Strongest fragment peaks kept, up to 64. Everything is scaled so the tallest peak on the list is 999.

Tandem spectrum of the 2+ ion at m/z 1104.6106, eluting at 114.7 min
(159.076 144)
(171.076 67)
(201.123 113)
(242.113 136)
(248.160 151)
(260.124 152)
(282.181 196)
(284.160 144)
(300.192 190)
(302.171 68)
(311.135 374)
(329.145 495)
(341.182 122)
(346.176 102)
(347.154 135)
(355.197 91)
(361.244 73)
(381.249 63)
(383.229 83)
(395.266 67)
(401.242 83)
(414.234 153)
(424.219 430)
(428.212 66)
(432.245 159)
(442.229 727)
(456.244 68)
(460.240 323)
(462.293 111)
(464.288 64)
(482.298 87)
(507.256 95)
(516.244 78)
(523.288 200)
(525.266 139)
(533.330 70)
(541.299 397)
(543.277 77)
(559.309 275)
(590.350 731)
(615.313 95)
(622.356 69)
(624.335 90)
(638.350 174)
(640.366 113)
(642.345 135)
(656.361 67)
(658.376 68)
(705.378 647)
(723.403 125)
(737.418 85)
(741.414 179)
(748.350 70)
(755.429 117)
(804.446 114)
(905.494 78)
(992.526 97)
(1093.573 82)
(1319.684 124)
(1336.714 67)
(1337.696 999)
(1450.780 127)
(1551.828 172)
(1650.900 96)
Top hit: SATSIVVTLPFTSTVNGATLTK
Confidence in the match: almost certain, 99%
Modifications: none; Formula: C98H166N24O33; Mass error: +0.8 ppm; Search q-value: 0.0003; Neutral mass: 2207.207 Da
Fragment assignments:
- y6, 590.35
- b5-H2O, 442.23
- b4-H2O, 329.15
- b6-H2O, 541.30
- b5, 460.24
- b6, 559.31
- int. SIV-H2O, 282.18
- int. SIV, 300.19
- b8-H2O, 741.41
- a5, 432.25
- b3, 260.12
- y2, 248.16
- int. TSI-H2O, 284.16
- b2, 159.08
- b3-H2O, 242.11
- b4, 347.15
- y13-NH3, 1319.68
- b7-H2O, 640.37
- y4, 462.29
- int. PFT, 346.18
- int. TSIV, 401.24
- y3, 361.24
- y5, 533.33
- int. TSI, 302.17
- b7, 658.38
- y13, 1336.71

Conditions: The sample originates from Chlamydomonas reinhardtii. Recorded for this sample: strain: 21gr (CC-1690, mt+); genotype: wild type; material: cilia. The digesting enzyme was trypsin. Instrument = Q Exactive HF; fragmentation = HCD.